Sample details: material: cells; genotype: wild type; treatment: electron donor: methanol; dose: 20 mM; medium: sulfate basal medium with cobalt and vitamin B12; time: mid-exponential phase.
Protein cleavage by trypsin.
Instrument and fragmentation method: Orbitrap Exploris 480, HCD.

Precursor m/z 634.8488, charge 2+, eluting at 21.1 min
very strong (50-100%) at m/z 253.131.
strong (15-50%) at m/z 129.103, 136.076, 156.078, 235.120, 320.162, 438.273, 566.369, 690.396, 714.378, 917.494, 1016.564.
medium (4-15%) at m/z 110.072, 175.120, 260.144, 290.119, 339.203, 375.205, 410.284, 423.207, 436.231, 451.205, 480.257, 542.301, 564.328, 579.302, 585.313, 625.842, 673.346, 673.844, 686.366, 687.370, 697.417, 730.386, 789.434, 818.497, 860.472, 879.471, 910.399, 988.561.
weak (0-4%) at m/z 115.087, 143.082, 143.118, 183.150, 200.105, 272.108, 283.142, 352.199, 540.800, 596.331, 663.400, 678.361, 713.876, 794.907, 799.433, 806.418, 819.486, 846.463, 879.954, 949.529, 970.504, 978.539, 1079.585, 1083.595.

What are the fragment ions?
156.078: y1
253.131: y2
352.199: y3
480.257: y5
690.396: y7
818.497: y8
949.529: y9
585.313: y11(2+)
320.162: b3
451.205: b4
579.302: b5
789.434: b7
846.463: b8
917.494: b9
1016.564: b10
235.120: y2-18
129.103: a2
423.207: a4
625.842: prec-18(2+)
260.144: internal-MK
339.203: internal-PIGA
438.273: internal-PIGAV
110.072: imm H
136.076: imm Y

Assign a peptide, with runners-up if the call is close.
VGYMKPIGAVPH
Posterior probability: 99%
Lower-ranked matches: n/a